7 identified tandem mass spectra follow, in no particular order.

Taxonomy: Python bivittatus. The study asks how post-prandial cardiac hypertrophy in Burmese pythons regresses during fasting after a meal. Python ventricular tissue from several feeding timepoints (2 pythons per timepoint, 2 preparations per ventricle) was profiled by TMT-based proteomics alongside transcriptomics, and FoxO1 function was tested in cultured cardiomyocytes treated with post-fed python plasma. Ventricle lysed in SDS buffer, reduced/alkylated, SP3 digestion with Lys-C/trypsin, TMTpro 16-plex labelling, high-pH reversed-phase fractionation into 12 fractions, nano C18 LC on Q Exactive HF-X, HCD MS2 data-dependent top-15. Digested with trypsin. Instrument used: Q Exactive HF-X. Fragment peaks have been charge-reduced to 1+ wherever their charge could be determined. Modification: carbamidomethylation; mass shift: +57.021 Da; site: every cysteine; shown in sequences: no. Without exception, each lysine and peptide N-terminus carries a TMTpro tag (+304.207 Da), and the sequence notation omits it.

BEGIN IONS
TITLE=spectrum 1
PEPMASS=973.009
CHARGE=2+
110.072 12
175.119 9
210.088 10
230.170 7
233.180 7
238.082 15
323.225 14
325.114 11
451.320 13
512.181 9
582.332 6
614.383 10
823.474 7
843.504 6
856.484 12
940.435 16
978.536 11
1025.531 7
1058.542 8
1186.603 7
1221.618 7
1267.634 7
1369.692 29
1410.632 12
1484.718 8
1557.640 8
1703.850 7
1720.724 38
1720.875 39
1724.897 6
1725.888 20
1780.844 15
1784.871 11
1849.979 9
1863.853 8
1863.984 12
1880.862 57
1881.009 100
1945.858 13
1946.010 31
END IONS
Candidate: M[+15.9949]GHLQSDNQYK
Assignment confidence: fairly confident
Lower-ranked matches: none in contention
Cleavages seen: 5 of 10 | Neutral mass: 1944.003 Da
Annotated peaks:
451.32 y1
856.48 y4
110.07 imm(H)
614.38 y2
1058.54 y6
1025.53 b7-CH4SO
1267.63 b9-CH4SO
823.47 b5-CH4SO
1186.60 y7
582.33 b3-CH4SO

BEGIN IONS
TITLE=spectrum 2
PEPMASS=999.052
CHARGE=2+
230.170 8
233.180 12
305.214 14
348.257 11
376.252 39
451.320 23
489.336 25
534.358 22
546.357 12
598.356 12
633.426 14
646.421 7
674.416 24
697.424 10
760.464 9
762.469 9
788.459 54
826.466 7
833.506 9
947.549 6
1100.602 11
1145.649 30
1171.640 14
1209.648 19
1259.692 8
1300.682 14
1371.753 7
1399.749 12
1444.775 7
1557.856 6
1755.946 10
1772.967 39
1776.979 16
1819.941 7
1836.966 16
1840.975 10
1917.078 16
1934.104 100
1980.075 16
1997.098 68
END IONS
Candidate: ALGQNPTNAEVM[+15.9949]K
Assignment confidence: confident
Lower-ranked matches: none in contention
Cleavages seen: 10 of 12 | Neutral mass: 1996.089 Da
Annotated peaks:
1997.10 precursor
788.46 b5
376.25 b1
1145.65 y8-CH4SO
489.34 b2
674.42 b4
451.32 y1
534.36 y2-CH4SO
1209.65 y8
1300.68 b10
305.21 whole tag
1171.64 b9
633.43 y3-CH4SO
546.36 b3
598.36 y2
1399.75 b11
348.26 a1
1100.60 b8
697.42 y3
762.47 y4-CH4SO
760.46 a5
833.51 y5-CH4SO
1259.69 y9-CH4SO
1444.78 y11-CH4SO
1371.75 a11
826.47 y4
646.42 a4
947.55 y6-CH4SO
1557.86 y12-CH4SO

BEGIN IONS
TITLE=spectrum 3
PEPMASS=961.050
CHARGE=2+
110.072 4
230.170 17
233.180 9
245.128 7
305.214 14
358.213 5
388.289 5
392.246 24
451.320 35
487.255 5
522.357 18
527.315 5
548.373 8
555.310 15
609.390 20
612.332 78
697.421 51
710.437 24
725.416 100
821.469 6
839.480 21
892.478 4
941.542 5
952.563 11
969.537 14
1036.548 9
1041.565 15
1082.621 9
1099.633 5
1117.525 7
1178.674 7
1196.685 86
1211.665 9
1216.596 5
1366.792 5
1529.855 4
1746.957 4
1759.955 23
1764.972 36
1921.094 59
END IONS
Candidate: SYGIPFIETSAK
Assignment confidence: confident
Lower-ranked matches: none in contention
Cleavages seen: 11 of 11 | Neutral mass: 1920.085 Da
Annotated peaks:
725.42 b4
1196.69 y8
612.33 b3
1921.09 precursor
697.42 a4
451.32 y1
710.44 y4
392.25 b1
839.48 y5
609.39 y3
522.36 y2
555.31 b2
305.21 whole tag
969.54 b6
952.56 y6
1082.62 b7
1211.67 b8
245.13 int PF
1178.67 y8-H2O
821.47 y5-H2O
527.32 a2
487.26 int PFIE
1366.79 y10
358.21 int IPF
1099.63 y7
941.54 a6
1529.86 y11

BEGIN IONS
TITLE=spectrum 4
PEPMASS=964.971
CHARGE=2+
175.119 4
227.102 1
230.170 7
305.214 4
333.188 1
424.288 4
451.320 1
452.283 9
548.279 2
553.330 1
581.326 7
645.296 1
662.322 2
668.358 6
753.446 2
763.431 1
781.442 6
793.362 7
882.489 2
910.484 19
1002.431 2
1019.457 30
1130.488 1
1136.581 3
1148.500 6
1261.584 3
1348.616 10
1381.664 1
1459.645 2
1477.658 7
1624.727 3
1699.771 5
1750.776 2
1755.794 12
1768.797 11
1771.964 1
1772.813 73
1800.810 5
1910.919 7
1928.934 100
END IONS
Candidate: FESLEPEMNSQASR
Assignment confidence: confident
Lower-ranked matches: none in contention
Cleavages seen: 10 of 13 | Neutral mass: 1927.927 Da
Annotated peaks:
1928.93 precursor
1019.46 y9
910.48 b5
1348.62 y12
452.28 b1
793.36 y7
581.33 b2
1477.66 y13
781.44 b4
668.36 b3
1148.50 y10
175.12 y1
305.21 whole tag
424.29 a1
1261.58 y11
1136.58 b7
1002.43 y9-NH3
882.49 a5
753.45 a4
548.28 y5
662.32 y6
1459.65 y13-H2O
553.33 a2
763.43 b4-H2O
1130.49 y10-H2O
333.19 y3
645.30 y6-NH3
1381.66 b9

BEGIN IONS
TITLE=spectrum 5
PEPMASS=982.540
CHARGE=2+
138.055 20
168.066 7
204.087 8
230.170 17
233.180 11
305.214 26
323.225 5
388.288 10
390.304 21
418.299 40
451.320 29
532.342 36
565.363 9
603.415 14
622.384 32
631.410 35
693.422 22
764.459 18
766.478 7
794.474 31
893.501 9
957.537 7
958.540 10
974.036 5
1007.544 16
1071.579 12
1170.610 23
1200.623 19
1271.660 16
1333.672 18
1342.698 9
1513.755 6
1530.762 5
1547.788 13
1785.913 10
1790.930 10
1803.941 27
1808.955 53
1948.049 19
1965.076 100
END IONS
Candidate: INVYYNEAAGNK
Assignment confidence: confident
Lower-ranked matches: none in contention
Cleavages seen: 11 of 11 | Neutral mass: 1963.065 Da
Annotated peaks:
418.30 b1
532.34 b2
631.41 b3
622.38 y3
794.47 b4
451.32 y1
305.21 whole tag
1170.61 y8
693.42 y4
390.30 a1
1200.62 b7
1333.67 y9
764.46 y5
1271.66 b8
1007.54 y7
603.42 a3
1071.58 b6
1342.70 b9
565.36 y2
893.50 y6
766.48 a4
957.54 b5
1513.76 b11
974.04 precursor-NH3++

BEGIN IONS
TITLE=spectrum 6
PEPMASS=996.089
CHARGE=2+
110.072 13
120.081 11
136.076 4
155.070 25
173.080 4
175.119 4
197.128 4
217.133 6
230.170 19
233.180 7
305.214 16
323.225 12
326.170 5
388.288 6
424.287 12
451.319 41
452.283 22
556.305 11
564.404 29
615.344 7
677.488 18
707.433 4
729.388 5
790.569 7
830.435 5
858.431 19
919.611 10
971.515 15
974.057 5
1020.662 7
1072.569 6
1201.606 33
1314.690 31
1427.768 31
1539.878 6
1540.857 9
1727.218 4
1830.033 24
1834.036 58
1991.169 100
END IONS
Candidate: FYNELTEILLK
Assignment confidence: confident
Lower-ranked matches: none in contention
Cleavages seen: 10 of 10 | Neutral mass: 1990.163 Da
Annotated peaks:
1991.17 precursor
451.32 y1
1201.61 b7
1314.69 b8
1427.77 b9
564.40 y2
452.28 b1
858.43 b4
677.49 y3
305.21 whole tag
971.52 b5
424.29 a1
120.08 imm(F)
919.61 y5
1540.86 b10
615.34 b2
790.57 y4
1020.66 y6
1072.57 b6
729.39 b3
830.44 a4
136.08 imm(Y)

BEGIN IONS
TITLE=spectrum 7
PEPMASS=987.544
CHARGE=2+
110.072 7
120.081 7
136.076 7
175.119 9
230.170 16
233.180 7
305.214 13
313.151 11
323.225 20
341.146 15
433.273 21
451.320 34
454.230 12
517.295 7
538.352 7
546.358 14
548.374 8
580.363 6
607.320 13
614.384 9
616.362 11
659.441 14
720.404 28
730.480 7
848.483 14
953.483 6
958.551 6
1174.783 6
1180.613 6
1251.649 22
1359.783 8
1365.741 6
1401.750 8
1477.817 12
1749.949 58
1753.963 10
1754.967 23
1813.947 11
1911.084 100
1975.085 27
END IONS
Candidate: QLIAQVM[+15.9949]LYSQGFR
Assignment confidence: fairly confident
Lower-ranked matches: none in contention
Cleavages seen: 5 of 13 | Neutral mass: 1973.073 Da
Annotated peaks:
1251.65 y11-CH4SO
433.27 b1
659.44 b3
546.36 b2
305.21 whole tag
1477.82 y13-CH4SO
175.12 y1
120.08 imm(F)
730.48 b4
136.08 imm(Y)
953.48 y8-CH4SO
1180.61 y10-CH4SO